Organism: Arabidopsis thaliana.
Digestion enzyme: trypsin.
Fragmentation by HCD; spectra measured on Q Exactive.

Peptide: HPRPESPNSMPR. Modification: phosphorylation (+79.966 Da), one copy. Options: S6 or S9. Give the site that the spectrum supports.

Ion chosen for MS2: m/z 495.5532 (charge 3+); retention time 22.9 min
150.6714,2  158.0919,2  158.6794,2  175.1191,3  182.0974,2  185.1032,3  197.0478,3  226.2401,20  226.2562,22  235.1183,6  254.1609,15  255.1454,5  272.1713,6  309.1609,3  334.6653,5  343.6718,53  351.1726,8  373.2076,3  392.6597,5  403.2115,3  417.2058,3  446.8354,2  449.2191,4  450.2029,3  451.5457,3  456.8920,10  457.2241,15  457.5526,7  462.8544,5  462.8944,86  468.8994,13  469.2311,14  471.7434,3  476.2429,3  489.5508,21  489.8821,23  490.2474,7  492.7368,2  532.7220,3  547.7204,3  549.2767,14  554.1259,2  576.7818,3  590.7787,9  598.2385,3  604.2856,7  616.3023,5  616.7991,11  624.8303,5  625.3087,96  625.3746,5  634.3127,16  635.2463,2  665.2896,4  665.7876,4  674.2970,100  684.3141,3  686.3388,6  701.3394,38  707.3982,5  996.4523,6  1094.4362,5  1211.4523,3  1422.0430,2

The modification is on S6: HPRPES(+79.97)PNSMPR. Ion evidence (y6++ at 351.1726, y4 at 490.2474 and y6 at 701.3394) fits S6, not S9.

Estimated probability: 99%
Peak assignments:
ion	m/z
y11++	674.30
y11-H3PO4++	625.31
parent-H3PO4+++	462.89
b6-H3PO4++	343.67
y6	701.34
parent-NH3+++	489.88
parent-H2O+++	489.55
y2-H2O	254.16
y6++	351.17
y4	490.25
y5	604.29
b6-H3PO4	686.34
y9-H3PO4	996.45
y2	272.17
b2	235.12
b6++	392.66
y9	1094.44
y2-NH3	255.15
y11-NH3++	665.79
y11-H2O++	665.29
b8-H3PO4++	449.22
b5++	309.16
y9++	547.72
y10-H3PO4++	576.78
b9-H2O++	532.72
y8-H3PO4++	450.20
y1	175.12
b3-H2O	373.21
b10-H2O++	598.24
y6-NH3	684.31
y3	403.21
y1-NH3	158.09
b9-H3PO4++	492.74